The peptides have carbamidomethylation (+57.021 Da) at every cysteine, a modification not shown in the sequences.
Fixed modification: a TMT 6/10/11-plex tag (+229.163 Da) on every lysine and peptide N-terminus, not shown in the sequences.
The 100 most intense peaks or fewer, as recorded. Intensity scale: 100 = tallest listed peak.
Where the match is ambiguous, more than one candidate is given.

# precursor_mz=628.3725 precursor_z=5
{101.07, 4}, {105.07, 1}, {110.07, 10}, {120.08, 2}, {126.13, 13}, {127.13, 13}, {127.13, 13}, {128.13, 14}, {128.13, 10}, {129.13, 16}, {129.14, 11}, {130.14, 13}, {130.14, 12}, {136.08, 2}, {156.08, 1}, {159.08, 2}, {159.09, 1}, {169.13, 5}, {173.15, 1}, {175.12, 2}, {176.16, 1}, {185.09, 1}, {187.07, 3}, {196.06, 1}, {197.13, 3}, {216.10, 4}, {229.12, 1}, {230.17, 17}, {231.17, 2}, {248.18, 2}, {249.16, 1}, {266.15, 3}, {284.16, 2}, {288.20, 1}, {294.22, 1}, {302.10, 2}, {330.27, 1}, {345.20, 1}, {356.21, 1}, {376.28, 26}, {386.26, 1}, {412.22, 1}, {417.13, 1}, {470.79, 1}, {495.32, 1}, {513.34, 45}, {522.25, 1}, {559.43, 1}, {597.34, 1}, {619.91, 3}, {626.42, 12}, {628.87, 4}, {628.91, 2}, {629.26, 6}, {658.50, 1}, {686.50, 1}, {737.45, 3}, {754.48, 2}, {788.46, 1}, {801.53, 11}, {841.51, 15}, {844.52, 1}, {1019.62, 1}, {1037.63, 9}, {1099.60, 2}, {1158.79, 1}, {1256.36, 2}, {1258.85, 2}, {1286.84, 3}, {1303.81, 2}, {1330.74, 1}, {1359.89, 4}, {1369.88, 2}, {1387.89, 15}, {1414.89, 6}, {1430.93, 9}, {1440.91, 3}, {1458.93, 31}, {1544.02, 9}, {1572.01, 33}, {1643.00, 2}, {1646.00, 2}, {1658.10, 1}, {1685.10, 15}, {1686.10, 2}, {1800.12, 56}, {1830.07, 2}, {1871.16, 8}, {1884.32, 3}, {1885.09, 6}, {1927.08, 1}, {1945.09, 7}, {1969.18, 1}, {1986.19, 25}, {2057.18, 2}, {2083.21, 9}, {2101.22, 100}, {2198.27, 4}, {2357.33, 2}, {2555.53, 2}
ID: KVDKQTALLDADDPVSQLHK, 99%
Mods: only the fixed ones; Calculated monoisotopic mass: 3136.8267 Da; Error: -0.2 ppm; Intensity explained: 88%; Backbone bonds with an ion: 19 of 19; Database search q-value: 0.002; Taxon: Homo sapiens; Residues the ladder does not order: none
Marked peaks:
376.28  y1
513.34  y2
626.42  y3
754.48  y4
841.51  y5
470.79  y6²⁺
1037.63  y7
294.22  b1²⁺
686.50  b2
801.53  b3
1158.79  b4
1286.84  b5
1387.89  b6
1458.93  b7
1572.01  b8
1685.10  b9
1800.12  b10
1871.16  b11
1986.19  b12
2101.22  b13
2198.27  b14
495.32  y2-H2O
737.45  y4-NH3
1019.62  y7-H2O
1369.88  b6-H2O
1440.91  b7-H2O
1969.18  b12-NH3
2083.21  b13-H2O
559.43  a1
658.50  a2
1258.85  a5
1359.89  a6
1430.93  a7
1544.02  a8
159.08  internal DA-CO
169.13  internal PV-CO
187.07  internal DA
197.13  internal PV
216.10  internal SQ
229.12  internal LD
266.15  internal PVS-H2O
284.16  internal PVS
302.10  internal DAD
412.22  internal PVSQ
417.13  internal DADD
101.07  immonium Q
110.07  immonium H
230.17  cleaved tag
126.13  reporter ion
127.13  reporter ion
127.13  reporter ion
128.13  reporter ion
128.13  reporter ion
129.13  reporter ion
129.14  reporter ion
130.14  reporter ion
130.14  reporter ion
231.17  cleaved tag iso1
1686.10  b9 iso1

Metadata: The material is from Homo sapiens. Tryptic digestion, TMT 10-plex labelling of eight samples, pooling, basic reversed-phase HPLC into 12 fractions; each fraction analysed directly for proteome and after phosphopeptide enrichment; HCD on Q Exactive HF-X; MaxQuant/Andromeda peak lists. Conditions of this sample: strain: iPSC line with NKX2-1 GFP and SFTPC tdTomato reporters; material: iPSC-derived alveolar epithelial type 2 cells; genotype: doxycycline-inducible KRAS G12D in AAVS1; extract: whole proteome; tmt mix: doxycycline vs vehicle. Proteins were digested with trypsin. The instrument was Q Exactive HF-X. Fragment peaks have been charge-reduced to 1+ wherever their charge could be determined.